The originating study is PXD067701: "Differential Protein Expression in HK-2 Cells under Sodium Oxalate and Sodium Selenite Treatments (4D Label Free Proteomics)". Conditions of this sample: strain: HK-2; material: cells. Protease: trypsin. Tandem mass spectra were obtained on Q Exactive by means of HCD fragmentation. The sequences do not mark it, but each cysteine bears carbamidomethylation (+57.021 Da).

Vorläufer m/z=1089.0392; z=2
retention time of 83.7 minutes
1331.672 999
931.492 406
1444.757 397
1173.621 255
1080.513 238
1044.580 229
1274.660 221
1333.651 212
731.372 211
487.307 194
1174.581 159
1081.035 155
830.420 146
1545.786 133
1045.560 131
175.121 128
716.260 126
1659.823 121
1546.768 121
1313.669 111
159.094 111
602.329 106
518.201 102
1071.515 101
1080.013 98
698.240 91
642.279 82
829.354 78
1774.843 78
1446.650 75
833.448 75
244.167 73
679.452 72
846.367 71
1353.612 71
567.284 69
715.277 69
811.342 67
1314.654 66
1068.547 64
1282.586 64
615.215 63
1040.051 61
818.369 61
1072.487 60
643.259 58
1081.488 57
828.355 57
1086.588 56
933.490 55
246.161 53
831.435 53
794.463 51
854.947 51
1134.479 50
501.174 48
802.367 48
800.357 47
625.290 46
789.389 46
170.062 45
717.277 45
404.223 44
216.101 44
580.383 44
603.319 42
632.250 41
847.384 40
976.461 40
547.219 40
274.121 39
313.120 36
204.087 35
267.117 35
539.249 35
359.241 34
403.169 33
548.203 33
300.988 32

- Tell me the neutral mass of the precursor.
  2176.064 Da, calculated as (m/z − 1.00728) × 2.

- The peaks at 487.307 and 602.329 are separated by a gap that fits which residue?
  The two peaks differ by 115.022; this matches aspartate (D), residue mass 115.027.

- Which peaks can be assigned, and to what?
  [(159.09, "imm W"), (175.12, "y1"), (216.10, "internal-NT"), (246.16, "y2"), (274.12, "a2"), (359.24, "y3"), (403.17, "b3"), (487.31, "y4"), (501.17, "b4-NH3"), (518.20, "b4"), (602.33, "y5"), (615.22, "b5-NH3"), (715.28, "b6-H2O"), (716.26, "b6-NH3"), (731.37, "y6"), (818.37, "a7"), (828.36, "b7-H2O"), (829.35, "b7-NH3"), (830.42, "y15^2+"), (846.37, "b7"), (931.49, "y8"), (1044.58, "y9"), (1080.01, "precursor-H2O^2+"), (1080.51, "precursor-NH3^2+"), (1173.62, "y10"), (1274.66, "y11"), (1313.67, "y12-H2O"), (1314.65, "y12-NH3"), (1331.67, "y12"), (1444.76, "y13"), (1446.65, "b13"), (1545.79, "y14"), (1659.82, "y15")]

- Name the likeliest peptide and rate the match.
  WN[Deamidated]TDNTLGTEITVEDQLAR (secure)

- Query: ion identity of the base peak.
  m/z 1331.672 is labelled y12, which refers to the last 12 residues (GTEITVEDQLAR), charge 1+.

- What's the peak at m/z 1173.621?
  m/z 1173.621 is due to y10, that is, the last 10 residues (EITVEDQLAR), charge 1+.

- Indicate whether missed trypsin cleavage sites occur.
  Zero missed sites.